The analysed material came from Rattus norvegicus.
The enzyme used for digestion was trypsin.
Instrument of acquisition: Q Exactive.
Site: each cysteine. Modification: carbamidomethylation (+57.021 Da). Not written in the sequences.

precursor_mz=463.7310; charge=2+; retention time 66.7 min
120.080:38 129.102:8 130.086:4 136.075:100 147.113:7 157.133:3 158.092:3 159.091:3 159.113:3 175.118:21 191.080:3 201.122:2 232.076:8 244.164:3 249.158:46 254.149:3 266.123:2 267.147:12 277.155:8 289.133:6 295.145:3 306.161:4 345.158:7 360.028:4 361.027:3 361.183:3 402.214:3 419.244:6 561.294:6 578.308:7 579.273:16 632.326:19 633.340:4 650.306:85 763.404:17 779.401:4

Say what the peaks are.
136.075 is Imm-Y; 158.092 is y1-NH3; 175.118 is y1; 232.076 is internal AC; 249.158 is a2; 277.155 is b2; 289.133 is y2-NH3; 306.161 is y2; 345.158 is internal LAC; 402.214 is y3-NH3; 419.244 is y3; 579.273 is y4; 650.306 is y5; 763.404 is y6

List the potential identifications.
YLACLMR (0.99)

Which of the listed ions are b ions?
b2.